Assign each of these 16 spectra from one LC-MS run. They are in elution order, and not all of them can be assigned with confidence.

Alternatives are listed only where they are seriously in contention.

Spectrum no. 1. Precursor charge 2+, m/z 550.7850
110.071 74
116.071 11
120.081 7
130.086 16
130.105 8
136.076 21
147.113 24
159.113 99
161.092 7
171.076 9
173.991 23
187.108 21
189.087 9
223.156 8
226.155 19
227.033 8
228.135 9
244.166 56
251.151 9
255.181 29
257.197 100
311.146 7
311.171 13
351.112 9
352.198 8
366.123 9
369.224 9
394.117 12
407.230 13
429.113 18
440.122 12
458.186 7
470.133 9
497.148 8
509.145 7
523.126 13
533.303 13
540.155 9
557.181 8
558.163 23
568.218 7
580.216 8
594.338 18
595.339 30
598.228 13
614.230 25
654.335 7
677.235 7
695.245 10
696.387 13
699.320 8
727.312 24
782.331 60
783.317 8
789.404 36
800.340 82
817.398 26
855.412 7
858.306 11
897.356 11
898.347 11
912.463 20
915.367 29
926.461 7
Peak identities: no assignments
Candidates: unassigned
Neutral mass: 1099.555 Da

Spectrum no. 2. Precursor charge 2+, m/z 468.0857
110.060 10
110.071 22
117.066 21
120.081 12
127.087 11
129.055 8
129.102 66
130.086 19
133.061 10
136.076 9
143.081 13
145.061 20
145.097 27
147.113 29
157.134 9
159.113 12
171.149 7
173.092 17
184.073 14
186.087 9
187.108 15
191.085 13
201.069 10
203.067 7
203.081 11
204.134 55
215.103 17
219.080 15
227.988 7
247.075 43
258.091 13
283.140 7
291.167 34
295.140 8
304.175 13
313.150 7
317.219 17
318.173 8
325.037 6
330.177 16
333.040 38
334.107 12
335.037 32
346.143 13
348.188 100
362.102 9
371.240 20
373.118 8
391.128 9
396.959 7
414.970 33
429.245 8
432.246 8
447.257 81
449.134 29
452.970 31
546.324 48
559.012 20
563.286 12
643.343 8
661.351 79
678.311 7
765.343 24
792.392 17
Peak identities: no assignments
Candidates: no peptide assigned
Neutral mass: 934.157 Da

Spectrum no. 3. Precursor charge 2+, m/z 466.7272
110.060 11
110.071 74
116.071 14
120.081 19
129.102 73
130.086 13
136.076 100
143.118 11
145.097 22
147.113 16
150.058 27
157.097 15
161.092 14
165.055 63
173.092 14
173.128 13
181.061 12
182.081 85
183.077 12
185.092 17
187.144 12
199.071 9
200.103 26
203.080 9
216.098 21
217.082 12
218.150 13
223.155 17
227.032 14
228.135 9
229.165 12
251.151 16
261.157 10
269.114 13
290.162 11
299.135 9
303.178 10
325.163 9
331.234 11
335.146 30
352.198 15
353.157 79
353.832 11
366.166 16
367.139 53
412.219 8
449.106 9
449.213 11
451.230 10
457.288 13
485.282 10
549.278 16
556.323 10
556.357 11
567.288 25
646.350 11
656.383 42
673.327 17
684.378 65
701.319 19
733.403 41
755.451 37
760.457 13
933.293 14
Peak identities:
182.081  y1 +Y
269.114  y2 +S
366.166  y3 +P
216.098  b2 +SQ
353.157  b3 +H
567.288  b5 +IT
199.071  b2-NH3
335.146  b3-H2O
449.213  b4-NH3
549.278  b5-H2O
325.163  a3
352.198  int. HIT
110.071  imm(H)
136.076  imm(Y)
Candidates: {"SQHITPSY": "90%"}
PTMs: none; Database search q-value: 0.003; Neutral mass: 931.440 Da

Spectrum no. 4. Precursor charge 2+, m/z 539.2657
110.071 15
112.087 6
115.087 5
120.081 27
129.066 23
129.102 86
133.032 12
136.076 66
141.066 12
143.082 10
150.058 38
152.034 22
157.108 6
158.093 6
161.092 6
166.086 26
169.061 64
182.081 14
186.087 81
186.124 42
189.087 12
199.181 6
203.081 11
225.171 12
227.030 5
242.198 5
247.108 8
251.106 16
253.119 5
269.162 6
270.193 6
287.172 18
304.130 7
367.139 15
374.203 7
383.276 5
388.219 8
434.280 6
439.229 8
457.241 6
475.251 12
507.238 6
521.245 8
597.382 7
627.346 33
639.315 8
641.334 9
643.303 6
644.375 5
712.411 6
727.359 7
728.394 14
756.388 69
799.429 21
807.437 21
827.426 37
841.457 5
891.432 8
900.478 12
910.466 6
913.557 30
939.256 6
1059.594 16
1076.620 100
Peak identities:
150.058  y1 +M
251.106  y2 +T
383.276  b3 +IIR
627.346  b5 +ED
756.388  b6 +E
827.426  b7 +A
304.130  y3-H2O
910.466  b8-H2O
199.181  a2
728.394  a6
799.429  a7
112.087  imm(R-NH3)
Candidates: {"IIREDEATM": "95%"}
PTMs: none; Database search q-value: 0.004; Organism: Homo sapiens; Neutral mass: 1076.517 Da

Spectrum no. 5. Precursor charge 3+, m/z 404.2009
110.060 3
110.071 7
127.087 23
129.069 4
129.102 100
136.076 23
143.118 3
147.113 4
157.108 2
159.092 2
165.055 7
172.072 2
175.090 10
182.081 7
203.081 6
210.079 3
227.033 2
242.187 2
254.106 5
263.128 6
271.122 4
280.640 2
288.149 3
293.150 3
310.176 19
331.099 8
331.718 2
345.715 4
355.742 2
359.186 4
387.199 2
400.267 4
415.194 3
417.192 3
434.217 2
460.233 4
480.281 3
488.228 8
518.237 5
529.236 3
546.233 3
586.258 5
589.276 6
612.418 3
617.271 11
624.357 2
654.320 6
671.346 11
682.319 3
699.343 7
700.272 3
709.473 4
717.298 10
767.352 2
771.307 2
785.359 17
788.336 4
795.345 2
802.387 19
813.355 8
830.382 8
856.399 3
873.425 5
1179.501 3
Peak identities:
182.081  y1 +Y
310.176  y2 +K
480.281  y4 +GL
359.186  b3 +AMR
488.228  b4 +E
617.271  b5 +E
788.336  b7 +NG
293.150  y2-NH3
771.307  b7-NH3
175.090  a2
460.233  a4
589.276  a5
415.194  int. REE
417.192  int. MRE
529.236  int. REEN
546.233  int. MREE
136.076  imm(Y)
Candidates: {"AMREENGLKY": "99%"}
PTMs: none; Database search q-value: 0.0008; Organism: Homo sapiens; Neutral mass: 1209.581 Da

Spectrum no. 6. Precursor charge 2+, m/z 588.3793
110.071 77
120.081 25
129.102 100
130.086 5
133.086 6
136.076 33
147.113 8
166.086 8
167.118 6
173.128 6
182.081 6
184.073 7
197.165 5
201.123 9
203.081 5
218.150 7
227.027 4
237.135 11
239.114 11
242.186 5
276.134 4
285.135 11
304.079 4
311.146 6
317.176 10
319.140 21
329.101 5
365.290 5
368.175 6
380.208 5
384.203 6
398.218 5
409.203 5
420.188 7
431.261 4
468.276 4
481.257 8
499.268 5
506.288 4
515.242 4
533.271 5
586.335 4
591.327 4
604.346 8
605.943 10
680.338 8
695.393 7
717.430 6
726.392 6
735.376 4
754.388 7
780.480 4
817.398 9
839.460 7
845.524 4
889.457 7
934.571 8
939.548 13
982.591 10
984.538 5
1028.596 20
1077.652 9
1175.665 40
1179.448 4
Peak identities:
218.150  y2 +KA
934.571  y8
242.186  b2 +KL
604.346  b5 +FQS
845.524  b7 +KL
201.123  y2-NH3
586.335  b5-H2O
120.081  imm(F)
Candidates: {"KLFQSKLLKA": "60%"}
Neutral mass: 1174.744 Da
Likely interfering peptide: KMVHFLTHY/2 at m/z 588.30, with y1 182.081, y2 319.140, y3 420.188, y4 533.271, y5 680.338, y6 817.398

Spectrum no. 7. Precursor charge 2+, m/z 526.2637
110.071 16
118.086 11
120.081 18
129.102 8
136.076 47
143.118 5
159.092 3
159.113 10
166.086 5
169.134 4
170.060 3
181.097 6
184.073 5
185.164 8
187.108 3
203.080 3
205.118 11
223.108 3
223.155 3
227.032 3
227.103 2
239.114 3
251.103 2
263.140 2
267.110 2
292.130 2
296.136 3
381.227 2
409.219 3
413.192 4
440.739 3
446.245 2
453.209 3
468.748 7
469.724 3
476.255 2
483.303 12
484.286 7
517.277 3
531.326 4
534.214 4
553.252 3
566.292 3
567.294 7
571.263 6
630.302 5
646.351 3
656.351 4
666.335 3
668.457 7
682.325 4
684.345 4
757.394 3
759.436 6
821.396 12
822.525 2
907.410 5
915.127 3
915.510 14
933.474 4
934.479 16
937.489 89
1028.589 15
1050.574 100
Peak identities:
118.086  y1 +V
205.118  y2 +S
413.192  b3 +FQH
571.263  b5 +TG
684.345  b6 +I
187.108  y2-H2O
553.252  b5-H2O
666.335  b6-H2O
656.351  a6
296.136  int. HTG
409.219  int. HTGI
110.071  imm(H)
120.081  imm(F)
136.076  imm(Y)
Candidates: {"FQHTGIYSV": "90%"}
PTMs: none; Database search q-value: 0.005; Organism: Homo sapiens; Neutral mass: 1050.513 Da

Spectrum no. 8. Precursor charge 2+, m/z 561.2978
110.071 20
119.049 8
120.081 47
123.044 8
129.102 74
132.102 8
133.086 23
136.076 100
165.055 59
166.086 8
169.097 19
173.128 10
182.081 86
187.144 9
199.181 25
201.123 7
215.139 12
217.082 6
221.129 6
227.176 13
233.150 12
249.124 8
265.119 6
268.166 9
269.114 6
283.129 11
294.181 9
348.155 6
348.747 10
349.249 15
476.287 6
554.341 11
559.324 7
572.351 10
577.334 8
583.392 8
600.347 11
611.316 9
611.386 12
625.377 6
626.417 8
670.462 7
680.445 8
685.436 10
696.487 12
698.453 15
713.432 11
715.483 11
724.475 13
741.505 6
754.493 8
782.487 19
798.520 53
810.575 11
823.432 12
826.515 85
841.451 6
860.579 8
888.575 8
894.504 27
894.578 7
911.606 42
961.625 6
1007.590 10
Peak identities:
182.081  y1 +Y
476.287  b4
577.334  b5 +T
841.451  b7 +YT
559.324  b5-H2O
823.432  b7-H2O
120.081  imm(F)
136.076  imm(Y)
Candidates: {"KTFVTYTVY": "90%"}
PTMs: none; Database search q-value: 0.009; Organism: Homo sapiens; Neutral mass: 1120.581 Da
Likely interfering peptide: ILIRTTQIY/2 at m/z 560.84, with b2 227.176, b6 698.453, b7 826.515, y7 894.504, y8 1007.590

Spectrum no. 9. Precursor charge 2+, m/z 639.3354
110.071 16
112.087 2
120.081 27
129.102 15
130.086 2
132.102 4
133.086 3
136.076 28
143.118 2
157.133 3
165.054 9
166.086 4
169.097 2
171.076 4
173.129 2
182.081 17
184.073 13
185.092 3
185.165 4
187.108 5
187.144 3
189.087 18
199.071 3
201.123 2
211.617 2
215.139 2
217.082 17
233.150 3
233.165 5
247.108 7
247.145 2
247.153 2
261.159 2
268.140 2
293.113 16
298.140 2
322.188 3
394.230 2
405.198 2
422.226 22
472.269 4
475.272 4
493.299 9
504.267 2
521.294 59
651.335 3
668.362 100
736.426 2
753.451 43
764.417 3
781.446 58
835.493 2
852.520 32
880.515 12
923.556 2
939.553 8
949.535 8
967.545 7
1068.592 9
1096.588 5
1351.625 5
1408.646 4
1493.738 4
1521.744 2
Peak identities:
182.081  y1 +Y
422.226  b3 +RQH
521.294  b4 +V
668.362  b5 +F
781.446  b6 +L
880.515  b7 +V
967.545  b8 +S
1096.588  b9 +E
293.113  y2-H2O
268.140  b2-NH3
405.198  b3-NH3
504.267  b4-NH3
651.335  b5-NH3
764.417  b6-NH3
949.535  b8-H2O
475.272  b8-H2O++
394.230  a3
493.299  a4
753.451  a6
852.520  a7
939.553  a8
1068.592  a9
169.097  int. VS-H2O
187.108  int. VS
189.087  int. SE-CO
199.071  int. SE-H2O
217.082  int. SE
233.165  int. FL-CO
247.145  int. VF
261.159  int. FL
110.071  imm(H)
112.087  imm(R-NH3)
120.081  imm(F)
136.076  imm(Y)
Candidates: {"RQHVFLVSEY": "99%"}
PTMs: none; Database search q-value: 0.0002; Organism: Homo sapiens; Neutral mass: 1276.656 Da

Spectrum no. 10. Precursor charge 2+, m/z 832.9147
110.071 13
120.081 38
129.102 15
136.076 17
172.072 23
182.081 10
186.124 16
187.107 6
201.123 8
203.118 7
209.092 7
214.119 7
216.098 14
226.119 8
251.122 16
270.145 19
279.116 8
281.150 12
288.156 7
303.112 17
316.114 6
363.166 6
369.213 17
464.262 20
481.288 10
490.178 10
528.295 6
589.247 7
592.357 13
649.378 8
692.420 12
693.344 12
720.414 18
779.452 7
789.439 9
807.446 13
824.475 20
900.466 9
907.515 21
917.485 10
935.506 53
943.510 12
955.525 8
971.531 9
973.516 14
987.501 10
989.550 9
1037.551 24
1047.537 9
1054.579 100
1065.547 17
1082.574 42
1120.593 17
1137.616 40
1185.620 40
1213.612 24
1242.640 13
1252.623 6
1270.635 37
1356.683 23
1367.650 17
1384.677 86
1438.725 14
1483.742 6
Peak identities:
182.081  y1 +Y
281.150  y2 +V
1270.635  b9
1384.677  b10 +N
1483.742  b11 +V
226.119  b2-H2O
1252.623  b9-H2O
1367.650  b10-NH3
1242.640  a9
1356.683  a10
110.071  imm(H)
120.081  imm(F)
136.076  imm(Y)
Candidates: {"KDFKIHWWENVY": "85%"}
PTMs: none; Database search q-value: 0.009; Organism: Homo sapiens; Neutral mass: 1663.815 Da

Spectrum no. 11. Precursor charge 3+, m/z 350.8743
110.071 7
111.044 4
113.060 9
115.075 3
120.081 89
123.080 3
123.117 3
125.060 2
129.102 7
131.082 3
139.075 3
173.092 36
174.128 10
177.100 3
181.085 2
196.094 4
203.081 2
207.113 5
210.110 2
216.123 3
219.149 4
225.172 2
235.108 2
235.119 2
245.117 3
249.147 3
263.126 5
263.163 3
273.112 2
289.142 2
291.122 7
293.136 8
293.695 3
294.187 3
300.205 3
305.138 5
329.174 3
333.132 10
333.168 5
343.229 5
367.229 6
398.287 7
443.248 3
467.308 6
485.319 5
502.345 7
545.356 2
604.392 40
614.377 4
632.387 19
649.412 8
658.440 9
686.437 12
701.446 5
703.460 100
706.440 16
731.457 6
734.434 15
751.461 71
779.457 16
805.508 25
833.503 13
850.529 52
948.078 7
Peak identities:
173.092  y2 +PG
398.287  b3 +RLK
485.319  b4 +S
632.387  b5 +F
731.457  b6 +V
467.308  b4-H2O
614.377  b5-H2O
604.392  a5
703.460  a6
120.081  imm(F)
Candidates: {"RLKSFVFPG": "90%"}
PTMs: none; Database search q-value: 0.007; Organism: Homo sapiens; Neutral mass: 1049.601 Da

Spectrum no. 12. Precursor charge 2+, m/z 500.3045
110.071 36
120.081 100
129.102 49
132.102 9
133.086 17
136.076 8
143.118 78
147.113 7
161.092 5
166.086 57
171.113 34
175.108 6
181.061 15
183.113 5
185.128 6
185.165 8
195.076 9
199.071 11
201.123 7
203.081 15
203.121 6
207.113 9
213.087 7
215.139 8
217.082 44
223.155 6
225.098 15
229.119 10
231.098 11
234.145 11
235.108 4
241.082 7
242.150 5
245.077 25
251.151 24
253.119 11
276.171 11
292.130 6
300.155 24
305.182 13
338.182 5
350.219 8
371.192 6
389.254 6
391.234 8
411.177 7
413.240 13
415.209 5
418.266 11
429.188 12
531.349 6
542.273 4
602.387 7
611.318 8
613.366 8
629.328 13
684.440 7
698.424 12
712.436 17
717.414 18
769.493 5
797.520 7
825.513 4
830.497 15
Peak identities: no assignments
Candidates: none found
Neutral mass: 998.594 Da

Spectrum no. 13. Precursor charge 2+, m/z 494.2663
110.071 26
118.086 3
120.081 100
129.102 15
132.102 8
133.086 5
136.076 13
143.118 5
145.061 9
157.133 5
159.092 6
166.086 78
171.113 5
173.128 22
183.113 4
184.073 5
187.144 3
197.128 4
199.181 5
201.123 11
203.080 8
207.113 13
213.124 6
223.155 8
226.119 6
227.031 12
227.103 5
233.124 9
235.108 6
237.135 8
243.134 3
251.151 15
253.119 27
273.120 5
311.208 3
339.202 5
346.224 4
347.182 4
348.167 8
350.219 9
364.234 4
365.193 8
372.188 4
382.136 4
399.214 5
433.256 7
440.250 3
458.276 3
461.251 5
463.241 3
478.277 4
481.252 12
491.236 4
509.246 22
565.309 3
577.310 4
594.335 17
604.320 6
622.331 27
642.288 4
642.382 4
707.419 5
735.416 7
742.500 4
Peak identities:
166.086  y1 +F
253.119  y2 +S
145.061  b2 +GS
273.120  b3 +Q
372.188  b4 +V
509.246  b5 +H
622.331  b6 +L
735.416  b7 +L
235.108  y2-H2O
491.236  b5-H2O
604.320  b6-H2O
481.252  a5
594.335  a6
707.419  a7
173.128  int. LS-CO
183.113  int. LS-H2O
201.123  int. LS
223.155  int. HL-CO
237.135  int. VH
251.151  int. HL
350.219  int. VHL
364.234  int. HLL
365.193  int. QVH
478.277  int. QVHL
110.071  imm(H)
120.081  imm(F)
Candidates: {"GSQVHLLSF": "95%"}
PTMs: none; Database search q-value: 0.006; Organism: Homo sapiens; Neutral mass: 986.518 Da

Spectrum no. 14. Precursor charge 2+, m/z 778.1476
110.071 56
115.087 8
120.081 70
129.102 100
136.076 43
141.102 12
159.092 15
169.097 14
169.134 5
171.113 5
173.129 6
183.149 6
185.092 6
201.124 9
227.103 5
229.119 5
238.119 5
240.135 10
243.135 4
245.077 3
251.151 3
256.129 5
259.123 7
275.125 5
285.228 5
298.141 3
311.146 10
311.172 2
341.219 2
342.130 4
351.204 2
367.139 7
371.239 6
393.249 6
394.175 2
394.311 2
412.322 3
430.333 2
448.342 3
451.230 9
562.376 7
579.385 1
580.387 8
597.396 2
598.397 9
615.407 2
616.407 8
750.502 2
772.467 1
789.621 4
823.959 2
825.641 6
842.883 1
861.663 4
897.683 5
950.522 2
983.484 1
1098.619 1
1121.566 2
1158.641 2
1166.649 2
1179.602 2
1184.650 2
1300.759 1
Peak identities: no assignments
Candidates: unknown
Neutral mass: 1554.281 Da

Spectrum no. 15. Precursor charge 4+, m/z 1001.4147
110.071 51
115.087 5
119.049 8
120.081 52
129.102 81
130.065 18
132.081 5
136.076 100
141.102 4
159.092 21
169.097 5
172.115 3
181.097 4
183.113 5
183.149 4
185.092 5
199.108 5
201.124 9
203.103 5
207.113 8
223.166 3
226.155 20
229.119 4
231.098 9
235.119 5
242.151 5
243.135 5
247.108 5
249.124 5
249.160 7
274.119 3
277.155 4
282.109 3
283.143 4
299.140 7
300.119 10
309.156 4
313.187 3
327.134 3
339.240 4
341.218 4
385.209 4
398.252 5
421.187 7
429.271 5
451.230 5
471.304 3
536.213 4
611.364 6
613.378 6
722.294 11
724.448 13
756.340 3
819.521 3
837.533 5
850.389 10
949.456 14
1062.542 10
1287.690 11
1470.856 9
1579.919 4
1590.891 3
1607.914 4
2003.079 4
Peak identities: no assignments
Candidates: no peptide assigned
Neutral mass: 4001.630 Da

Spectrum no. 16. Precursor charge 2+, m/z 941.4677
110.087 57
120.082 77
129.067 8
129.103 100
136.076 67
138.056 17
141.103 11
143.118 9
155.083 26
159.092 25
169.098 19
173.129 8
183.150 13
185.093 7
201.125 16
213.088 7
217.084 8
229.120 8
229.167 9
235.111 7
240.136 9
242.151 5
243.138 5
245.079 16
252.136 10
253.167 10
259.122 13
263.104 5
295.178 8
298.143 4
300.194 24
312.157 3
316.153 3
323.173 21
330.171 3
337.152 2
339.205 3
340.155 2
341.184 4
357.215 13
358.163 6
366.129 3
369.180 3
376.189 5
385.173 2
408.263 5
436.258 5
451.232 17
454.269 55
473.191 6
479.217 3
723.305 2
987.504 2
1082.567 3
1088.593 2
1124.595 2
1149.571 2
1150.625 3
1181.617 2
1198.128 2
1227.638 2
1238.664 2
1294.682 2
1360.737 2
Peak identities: no assignments
Candidates: unassigned
Neutral mass: 1880.921 Da

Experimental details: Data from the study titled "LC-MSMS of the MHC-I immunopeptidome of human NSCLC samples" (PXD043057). Species: Homo sapiens. Experimental condition: material: lung tumor tissue; clinical group: non-small cell lung carcinoma; extract: MHC class I immunoprecipitation (W6/32), eluted peptides. The experiment did not involve protease digestion of the sample. Mass spectrometer: orbitrap.